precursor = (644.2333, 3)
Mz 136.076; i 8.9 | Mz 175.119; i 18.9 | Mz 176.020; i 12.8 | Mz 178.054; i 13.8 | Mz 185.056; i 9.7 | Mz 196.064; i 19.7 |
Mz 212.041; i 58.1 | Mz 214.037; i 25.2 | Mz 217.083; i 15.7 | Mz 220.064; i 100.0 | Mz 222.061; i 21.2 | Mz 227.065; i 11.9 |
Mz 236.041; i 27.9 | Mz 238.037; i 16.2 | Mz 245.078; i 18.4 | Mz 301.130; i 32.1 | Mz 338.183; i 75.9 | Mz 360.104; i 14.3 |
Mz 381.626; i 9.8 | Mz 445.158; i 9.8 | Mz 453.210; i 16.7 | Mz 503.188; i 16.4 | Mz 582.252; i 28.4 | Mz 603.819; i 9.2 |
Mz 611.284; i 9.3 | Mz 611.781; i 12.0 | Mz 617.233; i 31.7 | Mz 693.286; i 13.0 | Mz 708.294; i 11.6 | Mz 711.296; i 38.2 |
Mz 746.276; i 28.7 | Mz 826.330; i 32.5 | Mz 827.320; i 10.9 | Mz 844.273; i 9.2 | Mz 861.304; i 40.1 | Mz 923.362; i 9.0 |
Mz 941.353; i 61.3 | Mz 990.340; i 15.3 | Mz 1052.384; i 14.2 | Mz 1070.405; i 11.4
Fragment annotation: 175.119 y1 +R, 338.183 y2 +Y, 453.210 y3 +D, 582.252 y4 +E, 711.296 y5 +E, 826.330 y6 +D, 941.353 y7 +D, 301.130 b2 +HY, 503.188 b4 +SD, 617.233 b5 +N, 746.276 b6 +E, 861.304 b7 +D, 990.340 b8 +E, 693.286 y5-H2O, 1052.384 y8-H2O, 844.273 b7-NH3, 217.083 ED-CO internal, 227.065 ED-H2O internal, 245.078 ED internal, 360.104 DED internal, 136.076 imm Y
Best hit: HYSDNEDEDDEEDYR (0.99)
Modified residues: none; Molecular formula: C77H103N21O38; Calculated monoisotopic mass: 1929.6773 Da; Error: +0.4 ppm; Source protein: RNA polymerase-associated protein RTF1 (RTF1, P53064); Order taken from the database: H1-Y2, S3-D4

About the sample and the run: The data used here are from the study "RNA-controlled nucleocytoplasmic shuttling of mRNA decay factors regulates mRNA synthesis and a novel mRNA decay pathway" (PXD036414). Organism(s): Saccharomyces cerevisiae. The sample: treatment: anti-FLAG pull-down (bait Xrn1-FLAG); extract: SDS-PAGE in-gel tryptic digest. Proteins were proteolysed with trypsin. Peptides were fragmented with HCD and the spectra were recorded on Q Exactive.